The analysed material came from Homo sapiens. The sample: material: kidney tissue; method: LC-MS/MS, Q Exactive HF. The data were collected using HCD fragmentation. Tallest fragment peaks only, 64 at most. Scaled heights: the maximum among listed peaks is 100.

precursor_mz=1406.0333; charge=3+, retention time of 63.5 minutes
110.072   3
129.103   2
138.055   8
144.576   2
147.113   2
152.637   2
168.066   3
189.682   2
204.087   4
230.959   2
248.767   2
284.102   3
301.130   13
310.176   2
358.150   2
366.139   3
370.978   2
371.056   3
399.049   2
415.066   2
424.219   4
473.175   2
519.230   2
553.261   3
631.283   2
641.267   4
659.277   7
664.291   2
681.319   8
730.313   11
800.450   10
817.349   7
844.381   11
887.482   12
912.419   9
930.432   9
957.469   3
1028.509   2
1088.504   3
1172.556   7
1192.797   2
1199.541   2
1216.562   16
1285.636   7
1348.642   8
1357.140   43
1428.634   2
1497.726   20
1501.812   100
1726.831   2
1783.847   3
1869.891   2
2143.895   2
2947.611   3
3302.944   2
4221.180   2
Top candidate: [Acetyl]-LRPC[Carbamidomethyl]ARASPAGPRAYHGDSVASLGTQPDLGSALYQENYK [good, 90%]
Molecular formula: C182H283N55O59S | Monoisotopic mass: 4215.0556 Da | Error: +5.3 ppm | Backbone bonds with an ion: 14 of 38 | Organism: Homo sapiens
Peak annotations:
* 110.072 = immonium H
* 129.103 = y1-H2O
* 147.113 = y1
* 310.176 = y2
* 358.150 = internal-YHG
* 424.219 = y3
* 473.175 = internal-YHGD
* 553.261 = y4
* 664.291 = y5-NH3
* 681.319 = y5
* 844.381 = y6
* 957.469 = y7
* 1028.509 = y8
* 1172.556 = y10
* 1285.636 = y11
* 1348.642 = y25-NH3 2+
* 1357.140 = y25 2+
* 1497.726 = y13
* 1726.831 = y15
* 1783.847 = y16